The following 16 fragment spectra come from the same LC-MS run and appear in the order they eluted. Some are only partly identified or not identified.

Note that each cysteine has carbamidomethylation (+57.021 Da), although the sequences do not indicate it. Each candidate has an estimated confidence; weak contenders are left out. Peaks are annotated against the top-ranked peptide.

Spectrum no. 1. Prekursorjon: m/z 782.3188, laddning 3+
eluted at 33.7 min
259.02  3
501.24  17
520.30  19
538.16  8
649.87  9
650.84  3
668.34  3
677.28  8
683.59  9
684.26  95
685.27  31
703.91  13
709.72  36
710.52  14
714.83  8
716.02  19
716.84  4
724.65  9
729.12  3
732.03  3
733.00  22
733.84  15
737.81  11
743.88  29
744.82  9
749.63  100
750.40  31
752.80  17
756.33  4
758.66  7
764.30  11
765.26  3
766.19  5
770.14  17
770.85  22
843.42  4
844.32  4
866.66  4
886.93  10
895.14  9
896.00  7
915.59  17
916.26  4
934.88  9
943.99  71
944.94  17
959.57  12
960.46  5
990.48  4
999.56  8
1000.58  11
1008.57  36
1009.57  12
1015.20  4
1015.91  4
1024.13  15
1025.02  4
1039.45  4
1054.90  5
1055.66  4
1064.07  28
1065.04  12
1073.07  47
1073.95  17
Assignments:
520.30	y(8)^2+
649.87	y(11)^2+
732.03	b(14)^2+
749.63	prec-H3PO4^3+
766.19	b(15)-H3PO4^2+
843.42	y(14)^2+
866.66	y(16)-H3PO4^2+
886.93	y(15)^2+
895.14	y(17)-H3PO4^2+
915.59	y(16)^2+
943.99	y(17)^2+
959.57	y(18)-H3PO4^2+
999.56	y(18)-H2O^2+
1008.57	y(18)^2+
1024.13	y(19)-H3PO4^2+
1039.45	y(8)
1064.07	y(19)-H2O^2+
1073.07	y(19)^2+
Best hit: AEEEGGSEEEGSDRS[+79.9663]PQESKK
Certainty: 85%
Other candidates: AEEEGGSEEEGSDRSPQES[+79.9663]KK (prob. 10%)

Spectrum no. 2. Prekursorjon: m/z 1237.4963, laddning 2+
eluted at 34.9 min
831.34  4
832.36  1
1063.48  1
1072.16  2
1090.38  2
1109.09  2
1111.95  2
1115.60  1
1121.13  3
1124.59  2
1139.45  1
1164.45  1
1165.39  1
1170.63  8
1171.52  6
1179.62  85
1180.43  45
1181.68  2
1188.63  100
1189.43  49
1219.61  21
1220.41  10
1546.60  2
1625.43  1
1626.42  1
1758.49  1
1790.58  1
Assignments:
831.34	y(7)
832.36	y(7) isotope
1072.16	b(20)-H3PO4^2+
1090.38	y(10)
1111.95	b(20)-H2O^2+
1121.13	b(20)^2+
1188.63	prec-H3PO4^2+
1219.61	y(11)
1546.60	y(14)-H3PO4
1625.43	b(15)-H2O
Best hit: EKAEEEGGS[+79.9663]EEEGSDRSPQESK
Certainty: 75%
Other candidates: EKAEEEGGSEEEGSDRS[+79.9663]PQESK (prob. 5%); EKAEEEGGSEEEGS[+79.9663]DRSPQESK (prob. 5%)

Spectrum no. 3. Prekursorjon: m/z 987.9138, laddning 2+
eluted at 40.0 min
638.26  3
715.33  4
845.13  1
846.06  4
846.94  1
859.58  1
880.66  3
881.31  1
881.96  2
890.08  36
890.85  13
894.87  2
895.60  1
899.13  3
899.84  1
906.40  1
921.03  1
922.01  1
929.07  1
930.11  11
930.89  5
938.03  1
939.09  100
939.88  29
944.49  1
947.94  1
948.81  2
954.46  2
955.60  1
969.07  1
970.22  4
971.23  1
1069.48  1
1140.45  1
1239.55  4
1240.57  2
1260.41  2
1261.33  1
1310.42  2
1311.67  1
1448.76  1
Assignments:
638.26	y(6)-H3PO4
715.33	b(7)
846.06	y(17)-H3PO4^2+
894.87	y(17)^2+
939.09	prec-H3PO4^2+
1239.55	b(13)
1240.57	b(13) isotope
1260.41	y(12)
1261.33	y(12) isotope
Best hit: GEATAERPGEAAVASS[+79.9663]PS[+79.9663]K
Certainty: 40%
Other candidates: GEATAERPGEAAVAS[+79.9663]S[+79.9663]PSK (prob. 40%); GEATAERPGEAAVAS[+79.9663]SPS[+79.9663]K (prob. 10%)

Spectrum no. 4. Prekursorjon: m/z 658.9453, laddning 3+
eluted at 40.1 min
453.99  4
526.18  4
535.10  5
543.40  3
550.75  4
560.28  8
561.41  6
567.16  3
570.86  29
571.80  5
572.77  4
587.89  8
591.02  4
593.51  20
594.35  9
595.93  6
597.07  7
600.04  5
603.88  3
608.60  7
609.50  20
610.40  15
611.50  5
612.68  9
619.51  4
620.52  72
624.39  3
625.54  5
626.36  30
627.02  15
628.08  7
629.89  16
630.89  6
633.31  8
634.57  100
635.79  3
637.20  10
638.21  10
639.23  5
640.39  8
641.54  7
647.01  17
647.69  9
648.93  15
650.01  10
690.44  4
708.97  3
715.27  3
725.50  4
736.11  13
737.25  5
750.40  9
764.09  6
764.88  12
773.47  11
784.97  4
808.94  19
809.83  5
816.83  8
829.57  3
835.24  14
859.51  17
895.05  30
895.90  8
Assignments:
567.16	y(5)-H3PO4
570.86	b(12)^2+
620.52	b(13)^2+
626.36	prec-H3PO4^3+
715.27	b(7)
736.11	y(6)
773.47	y(14)^2+
808.94	y(15)^2+
835.24	y(7)
859.51	y(16)^2+
895.05	y(17)^2+
Best hit: GEATAERPGEAAVASS[+79.9663]PS[+79.9663]K
Certainty: 50%
Other candidates: GEATAERPGEAAVAS[+79.9663]S[+79.9663]PSK (prob. 35%); GEATAERPGEAAVAS[+79.9663]SPS[+79.9663]K (prob. 10%)

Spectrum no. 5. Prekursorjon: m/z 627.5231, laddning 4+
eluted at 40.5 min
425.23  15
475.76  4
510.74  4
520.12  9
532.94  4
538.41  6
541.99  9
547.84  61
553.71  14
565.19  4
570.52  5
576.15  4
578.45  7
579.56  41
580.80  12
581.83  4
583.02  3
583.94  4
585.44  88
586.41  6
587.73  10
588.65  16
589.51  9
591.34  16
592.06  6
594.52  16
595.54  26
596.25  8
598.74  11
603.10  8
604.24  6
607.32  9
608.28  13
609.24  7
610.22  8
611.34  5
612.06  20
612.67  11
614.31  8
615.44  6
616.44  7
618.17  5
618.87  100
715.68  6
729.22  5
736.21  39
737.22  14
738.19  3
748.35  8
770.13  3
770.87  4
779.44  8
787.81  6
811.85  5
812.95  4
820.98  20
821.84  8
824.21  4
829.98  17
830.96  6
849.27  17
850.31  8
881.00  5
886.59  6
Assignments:
425.23	y(7)^2+
520.12	b(14)^3+
553.71	b(15)^3+
607.32	y(5)
614.31	a(6)
736.21	y(6)
737.22	y(6) isotope
820.98	b(15)-H2O^2+
829.98	b(15)^2+
849.27	y(7)
850.31	y(7) isotope
Best hit: KNDGVKESSES[+79.9663]TNTTIEDEDTK
Certainty: 30%
Other candidates: KNDGVKESS[+79.9663]ESTNTTIEDEDTK (prob. 20%); KNDGVKESSEST[+79.9663]NTTIEDEDTK (prob. 15%); KNDGVKES[+79.9663]SESTNTTIEDEDTK (prob. 15%)

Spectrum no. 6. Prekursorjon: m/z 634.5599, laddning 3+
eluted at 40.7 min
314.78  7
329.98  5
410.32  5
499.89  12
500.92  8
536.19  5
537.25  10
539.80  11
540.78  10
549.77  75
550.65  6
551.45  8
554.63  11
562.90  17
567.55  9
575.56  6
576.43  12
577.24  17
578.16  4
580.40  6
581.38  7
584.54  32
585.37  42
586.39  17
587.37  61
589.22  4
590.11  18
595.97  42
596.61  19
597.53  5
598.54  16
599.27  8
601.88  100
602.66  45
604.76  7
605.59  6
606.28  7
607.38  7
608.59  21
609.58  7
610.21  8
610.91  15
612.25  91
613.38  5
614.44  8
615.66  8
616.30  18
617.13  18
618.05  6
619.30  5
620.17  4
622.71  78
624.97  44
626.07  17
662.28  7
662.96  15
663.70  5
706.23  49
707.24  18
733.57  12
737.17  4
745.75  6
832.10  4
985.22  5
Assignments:
549.77	b(10)-H3PO4^2+
551.45	y(9)^2+
577.24	y(5)
578.16	y(5) isotope
589.22	b(6)-H3PO4
598.54	b(10)^2+
601.88	prec-H3PO4^3+
608.59	y(10)^2+
614.44	b(11)-H3PO4^2+
706.23	y(6)
707.24	y(6) isotope
985.22	b(9)-H3PO4
Best hit: ESS[+79.9663]DSTNTT[+79.9663]IEDEDAK
Certainty: 15%
Other candidates: ES[+79.9663]SDSTNTT[+79.9663]IEDEDAK (prob. 10%); ESS[+79.9663]DSTNT[+79.9663]TIEDEDAK (prob. 10%); ES[+79.9663]SDSTNT[+79.9663]TIEDEDAK (prob. 10%)

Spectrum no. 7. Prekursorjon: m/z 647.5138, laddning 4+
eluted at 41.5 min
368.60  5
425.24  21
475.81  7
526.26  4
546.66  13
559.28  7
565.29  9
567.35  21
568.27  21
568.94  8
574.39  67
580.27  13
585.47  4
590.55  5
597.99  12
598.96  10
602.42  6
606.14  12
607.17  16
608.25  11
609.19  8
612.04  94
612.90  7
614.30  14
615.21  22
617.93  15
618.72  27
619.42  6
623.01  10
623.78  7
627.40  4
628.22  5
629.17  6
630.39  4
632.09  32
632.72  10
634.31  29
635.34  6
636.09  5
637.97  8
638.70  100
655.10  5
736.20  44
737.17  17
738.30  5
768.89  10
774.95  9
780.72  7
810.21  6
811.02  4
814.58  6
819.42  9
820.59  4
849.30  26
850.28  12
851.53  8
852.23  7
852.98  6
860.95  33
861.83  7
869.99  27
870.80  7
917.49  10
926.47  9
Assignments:
425.24	y(7)^2+
546.66	b(14)^3+
568.94	b(10)-H3PO4^2+
607.17	y(5)
612.04	b(11)-H3PO4^2+ or b(16)-H2O^3+
614.30	a(6)
617.93	b(10)^2+ or b(16)^3+
623.01	prec-H3PO4^4+
736.20	y(6)
737.17	y(6) isotope
768.89	b(13)^2+
819.42	b(14)^2+
849.30	y(7)
850.28	y(7) isotope
860.95	b(15)-H2O^2+
869.99	b(15)^2+
917.49	b(16)-H2O^2+
926.47	b(16)^2+
Best hit: KNDGVKES[+79.9663]S[+79.9663]ESTNTTIEDEDTK
Certainty: 40%
Other candidates: KNDGVKESS[+79.9663]ES[+79.9663]TNTTIEDEDTK (prob. 20%); KNDGVKES[+79.9663]SES[+79.9663]TNTTIEDEDTK (prob. 15%); KNDGVKESSES[+79.9663]T[+79.9663]NTTIEDEDTK (prob. 5%)

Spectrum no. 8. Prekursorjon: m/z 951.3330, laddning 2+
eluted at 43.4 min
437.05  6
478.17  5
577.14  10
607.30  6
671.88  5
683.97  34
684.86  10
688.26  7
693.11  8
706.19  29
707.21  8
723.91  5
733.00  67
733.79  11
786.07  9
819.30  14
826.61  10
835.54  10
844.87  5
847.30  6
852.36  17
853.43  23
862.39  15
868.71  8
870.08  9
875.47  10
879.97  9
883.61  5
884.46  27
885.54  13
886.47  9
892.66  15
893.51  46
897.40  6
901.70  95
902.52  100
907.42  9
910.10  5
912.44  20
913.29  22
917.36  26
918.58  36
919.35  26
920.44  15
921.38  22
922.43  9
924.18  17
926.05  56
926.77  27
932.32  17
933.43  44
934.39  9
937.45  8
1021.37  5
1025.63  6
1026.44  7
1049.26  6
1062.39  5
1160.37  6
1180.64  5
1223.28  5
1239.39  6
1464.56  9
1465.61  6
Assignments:
577.14	y(5)
688.26	y(6)-H2O
706.19	y(6)
707.21	y(6) isotope
819.30	y(7)
902.52	prec-H3PO4^2+
1021.37	y(9)
Best hit: ES[+79.9663]SDS[+79.9663]TNTTIEDEDAK
Certainty: 20%
Other candidates: ESSDS[+79.9663]T[+79.9663]NTTIEDEDAK (prob. 15%); ESS[+79.9663]DS[+79.9663]TNTTIEDEDAK (prob. 15%); ESS[+79.9663]DST[+79.9663]NTTIEDEDAK (prob. 10%)

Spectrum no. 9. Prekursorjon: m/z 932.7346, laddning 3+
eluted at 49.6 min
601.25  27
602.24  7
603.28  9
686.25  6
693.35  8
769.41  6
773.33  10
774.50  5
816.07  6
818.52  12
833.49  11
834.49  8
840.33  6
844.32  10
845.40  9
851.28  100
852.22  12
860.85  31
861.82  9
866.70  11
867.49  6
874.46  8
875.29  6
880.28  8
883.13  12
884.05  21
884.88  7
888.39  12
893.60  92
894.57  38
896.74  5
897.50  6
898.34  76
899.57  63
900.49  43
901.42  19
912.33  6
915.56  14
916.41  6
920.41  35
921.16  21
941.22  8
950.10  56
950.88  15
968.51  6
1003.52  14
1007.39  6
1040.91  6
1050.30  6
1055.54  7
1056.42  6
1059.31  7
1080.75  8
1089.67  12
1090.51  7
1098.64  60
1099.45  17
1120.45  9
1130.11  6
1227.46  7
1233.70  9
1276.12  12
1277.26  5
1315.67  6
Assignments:
601.25	b(6)
602.24	b(6) isotope
693.35	y(7)
769.41	b(8)
851.28	y(9)
852.22	y(9) isotope
860.85	b(18)-H3PO4^2+
880.28	b(9)-H2O
898.34	b(9)
950.10	y(20)^2+
1003.52	b(22)-H3PO4^2+
1098.64	y(23)^2+
1233.70	b(26)^2+
Best hit: EAAEAEPAEPSS[+79.9663]PAAEAEGASASSTSSPK
Certainty: 65%
Other candidates: EAAEAEPAEPS[+79.9663]SPAAEAEGASASSTSSPK (prob. 20%)

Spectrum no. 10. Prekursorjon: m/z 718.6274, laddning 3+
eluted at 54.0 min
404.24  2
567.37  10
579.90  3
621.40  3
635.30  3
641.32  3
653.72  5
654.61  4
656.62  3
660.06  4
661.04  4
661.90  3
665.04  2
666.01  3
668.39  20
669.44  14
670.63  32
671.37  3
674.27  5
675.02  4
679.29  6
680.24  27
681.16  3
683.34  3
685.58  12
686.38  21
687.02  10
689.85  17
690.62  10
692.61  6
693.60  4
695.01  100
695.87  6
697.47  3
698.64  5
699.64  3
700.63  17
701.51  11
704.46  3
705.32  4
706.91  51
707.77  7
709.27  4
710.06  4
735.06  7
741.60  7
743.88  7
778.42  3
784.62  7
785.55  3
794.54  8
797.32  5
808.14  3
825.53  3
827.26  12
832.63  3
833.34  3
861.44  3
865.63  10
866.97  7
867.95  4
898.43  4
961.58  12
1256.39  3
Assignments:
404.24	y(3)
567.37	y(4)
579.90	b(11)-H3PO4^2+
668.39	y(5)
670.63	b(12)-H2O^2+
679.29	b(12)^2+
686.38	prec-H3PO4^3+
695.01	b(13)-H3PO4^2+
700.63	y(11)^2+
797.32	y(6)
827.26	b(15)-H3PO4^2+
898.43	y(7)
961.58	y(16)-H2O^2+
1256.39	b(11)
Best hit: LTS[+79.9663]IGSDEDEETETYQEK
Certainty: 55%
Other candidates: LT[+79.9663]SIGSDEDEETETYQEK (prob. 20%); LTSIGS[+79.9663]DEDEETETYQEK (prob. 15%)

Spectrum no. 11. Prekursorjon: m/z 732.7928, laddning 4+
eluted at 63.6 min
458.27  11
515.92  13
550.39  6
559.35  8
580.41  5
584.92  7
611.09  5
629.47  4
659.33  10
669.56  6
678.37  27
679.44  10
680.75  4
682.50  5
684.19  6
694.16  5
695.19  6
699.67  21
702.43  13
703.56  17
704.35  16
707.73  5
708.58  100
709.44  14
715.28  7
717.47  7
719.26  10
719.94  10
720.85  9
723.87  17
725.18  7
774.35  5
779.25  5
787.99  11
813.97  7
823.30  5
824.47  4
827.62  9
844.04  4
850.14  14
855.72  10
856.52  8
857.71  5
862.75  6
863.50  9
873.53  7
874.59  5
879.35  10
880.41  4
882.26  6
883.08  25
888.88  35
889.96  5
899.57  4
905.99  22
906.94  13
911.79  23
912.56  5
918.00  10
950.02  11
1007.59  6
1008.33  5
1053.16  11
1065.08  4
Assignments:
458.27	b(8)^2+
515.92	b(9)^2+
702.43	b(7)-H3PO4 or b(18)^3+
708.58	prec-H3PO4^4+
719.94	b(13)^2+
725.18	y(5)
813.97	y(13)-H3PO4^2+
827.62	y(12)^2+
950.02	y(15)^2+
1007.59	y(16)^2+
1053.16	b(18)^2+
1065.08	y(17)^2+
Best hit: IGHHS[+79.9663]TSDDSSAYRS[+79.9663]VDEVNYWDK
Certainty: 20%
Other candidates: IGHHSTS[+79.9663]DDSSAYRS[+79.9663]VDEVNYWDK (prob. 15%); IGHHS[+79.9663]TSDDSSAY[+79.9663]RSVDEVNYWDK (prob. 10%); IGHHS[+79.9663]TSDDSS[+79.9663]AYRSVDEVNYWDK (prob. 5%)

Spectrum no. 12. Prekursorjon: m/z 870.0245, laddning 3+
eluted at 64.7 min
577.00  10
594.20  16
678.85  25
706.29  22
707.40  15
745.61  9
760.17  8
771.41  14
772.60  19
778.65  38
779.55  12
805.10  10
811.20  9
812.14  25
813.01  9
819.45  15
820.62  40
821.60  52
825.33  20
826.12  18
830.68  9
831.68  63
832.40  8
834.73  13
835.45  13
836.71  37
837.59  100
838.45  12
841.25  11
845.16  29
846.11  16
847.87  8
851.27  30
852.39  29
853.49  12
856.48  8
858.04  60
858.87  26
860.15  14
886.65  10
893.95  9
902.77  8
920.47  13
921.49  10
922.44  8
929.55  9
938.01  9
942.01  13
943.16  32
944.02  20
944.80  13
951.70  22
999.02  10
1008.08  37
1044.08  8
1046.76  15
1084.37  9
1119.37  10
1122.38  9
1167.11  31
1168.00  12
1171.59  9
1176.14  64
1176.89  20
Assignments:
594.20	b(7) or b(12)-H2O^2+
706.29	y(6)
760.17	y(13)^2+
819.45	y(7)
837.59	prec-H3PO4^3+
845.16	b(16)^2+
920.47	y(8)
943.16	b(18)-H2O^2+
1008.08	y(17)^2+
1176.14	y(21)^2+
Best hit: GSLPPAALES[+79.9663]SDS[+79.9663]TNTTIEDEDAK
Certainty: 20%
Other candidates: GSLPPAALESS[+79.9663]DS[+79.9663]TNTTIEDEDAK (prob. 15%); GSLPPAALES[+79.9663]SDST[+79.9663]NTTIEDEDAK (prob. 10%); GSLPPAALES[+79.9663]S[+79.9663]DSTNTTIEDEDAK (prob. 10%)

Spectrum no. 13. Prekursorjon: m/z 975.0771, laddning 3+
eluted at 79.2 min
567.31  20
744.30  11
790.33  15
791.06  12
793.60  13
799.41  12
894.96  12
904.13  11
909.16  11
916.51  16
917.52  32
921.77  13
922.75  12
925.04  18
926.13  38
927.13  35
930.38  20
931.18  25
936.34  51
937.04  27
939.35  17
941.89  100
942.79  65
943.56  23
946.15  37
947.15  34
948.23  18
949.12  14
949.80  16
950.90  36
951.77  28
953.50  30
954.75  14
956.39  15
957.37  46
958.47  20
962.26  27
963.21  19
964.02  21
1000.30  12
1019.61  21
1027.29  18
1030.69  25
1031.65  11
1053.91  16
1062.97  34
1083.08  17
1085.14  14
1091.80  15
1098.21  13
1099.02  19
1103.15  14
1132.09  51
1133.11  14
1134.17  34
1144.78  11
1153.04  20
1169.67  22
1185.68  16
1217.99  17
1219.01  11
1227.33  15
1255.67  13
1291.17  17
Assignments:
791.06	b(19)^2+
799.41	b(10)
946.15	b(23)-H3PO4^2+ or b(22)^2+
957.37	b(12)
958.47	b(12) isotope
1019.61	y(23)^2+
1062.97	y(24)^2+
1085.14	y(26)-H3PO4^2+
1134.17	y(26)^2+
1169.67	y(27)^2+
1255.67	y(29)^2+
1291.17	y(30)^2+
Best hit: [+42.0106]-AASAAATAAASAAT[+79.9663]AASAASGS[+79.9663]PGSGEGSAGGEK
Certainty: 10%
Other candidates: [+42.0106]-AASAAATAAASAATAAS[+79.9663]AASGS[+79.9663]PGSGEGSAGGEK (prob. 10%); [+42.0106]-AASAAATAAASAATAASAAS[+79.9663]GS[+79.9663]PGSGEGSAGGEK (prob. 10%); [+42.0106]-AASAAATAAASAATAASAASGS[+79.9663]PGSGEGS[+79.9663]AGGEK (prob. 10%)

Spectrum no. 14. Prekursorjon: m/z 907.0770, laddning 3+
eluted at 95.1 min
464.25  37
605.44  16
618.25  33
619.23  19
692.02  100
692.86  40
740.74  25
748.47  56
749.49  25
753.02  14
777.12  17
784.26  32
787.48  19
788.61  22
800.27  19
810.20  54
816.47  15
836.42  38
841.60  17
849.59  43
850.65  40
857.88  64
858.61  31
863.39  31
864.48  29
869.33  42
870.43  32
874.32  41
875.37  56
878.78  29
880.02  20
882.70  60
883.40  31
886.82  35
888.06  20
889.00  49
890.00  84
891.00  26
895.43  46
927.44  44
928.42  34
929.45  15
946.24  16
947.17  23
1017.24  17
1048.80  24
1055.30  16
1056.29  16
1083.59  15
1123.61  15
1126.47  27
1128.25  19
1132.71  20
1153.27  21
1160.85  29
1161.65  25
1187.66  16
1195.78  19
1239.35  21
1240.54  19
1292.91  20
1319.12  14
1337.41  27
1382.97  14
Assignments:
464.25	y(9)^2+
618.25	y(6)
692.02	y(14)^2+
748.47	y(15)^2+
784.26	y(16)^2+
857.88	y(17)^2+
874.32	prec-H3PO4^3+
927.44	y(9)
946.24	b(19)-H3PO4^2+
1055.30	b(10)-H3PO4
1126.47	b(11)-H3PO4 or y(11)-NH3
1153.27	b(10)
1337.41	b(12)
Best hit: GS[+79.9663]GS[+79.9663]VDETLFALPAASEPVIPSSAEK
Certainty: 70%
Other candidates: GS[+79.9663]GSVDET[+79.9663]LFALPAASEPVIPSSAEK (prob. 10%); GSGS[+79.9663]VDET[+79.9663]LFALPAASEPVIPSSAEK (prob. 10%)

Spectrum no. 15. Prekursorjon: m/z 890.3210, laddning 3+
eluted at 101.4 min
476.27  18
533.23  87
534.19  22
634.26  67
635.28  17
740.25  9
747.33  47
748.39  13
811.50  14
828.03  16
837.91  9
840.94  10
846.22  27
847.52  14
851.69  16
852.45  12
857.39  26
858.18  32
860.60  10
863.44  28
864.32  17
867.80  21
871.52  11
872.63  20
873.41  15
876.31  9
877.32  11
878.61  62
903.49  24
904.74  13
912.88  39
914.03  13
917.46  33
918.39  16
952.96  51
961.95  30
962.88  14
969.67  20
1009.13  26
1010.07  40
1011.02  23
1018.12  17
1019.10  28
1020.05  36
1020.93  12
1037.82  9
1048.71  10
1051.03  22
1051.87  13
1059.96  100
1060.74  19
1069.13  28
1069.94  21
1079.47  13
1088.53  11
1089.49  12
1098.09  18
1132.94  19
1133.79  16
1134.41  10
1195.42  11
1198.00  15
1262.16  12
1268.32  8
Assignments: -
Best hit: no reliable match

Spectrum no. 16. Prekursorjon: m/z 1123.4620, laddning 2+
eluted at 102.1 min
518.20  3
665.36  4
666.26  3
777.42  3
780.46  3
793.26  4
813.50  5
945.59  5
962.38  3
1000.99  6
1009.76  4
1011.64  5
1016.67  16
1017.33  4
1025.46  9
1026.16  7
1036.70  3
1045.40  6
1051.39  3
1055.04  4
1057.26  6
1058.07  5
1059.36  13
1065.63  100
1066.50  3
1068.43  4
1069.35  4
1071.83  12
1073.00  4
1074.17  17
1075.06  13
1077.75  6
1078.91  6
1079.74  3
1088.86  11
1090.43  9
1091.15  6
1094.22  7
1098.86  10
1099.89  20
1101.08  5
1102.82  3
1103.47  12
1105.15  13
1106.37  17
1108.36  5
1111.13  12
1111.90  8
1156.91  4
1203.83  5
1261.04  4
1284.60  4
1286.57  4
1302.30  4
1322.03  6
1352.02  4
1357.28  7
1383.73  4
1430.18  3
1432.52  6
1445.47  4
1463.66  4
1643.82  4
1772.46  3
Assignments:
1065.63	y(18)^2+
1090.43	b(10)-NH3
Best hit: DMEAISEDTDFEEEDEITK
Certainty: 35%

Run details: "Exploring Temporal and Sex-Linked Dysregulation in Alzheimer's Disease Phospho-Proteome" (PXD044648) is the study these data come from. The sample was sourced from Mus musculus. Global hippocampal phosphoproteome profiling of the 5XFAD familial Alzheimer's disease mouse model versus wild-type mice across three ages (three, six and nine months) with equal numbers of males and females. These runs belong to the nine-month time point. Sample details: material: hippocampus; time: 9 months of age; extract: TiO2-enriched phosphopeptides. Digestion protease: trypsin. Acquired on LTQ Orbitrap Elite with CID. Fragment masses are of low resolution, good to about 0.5 m/z.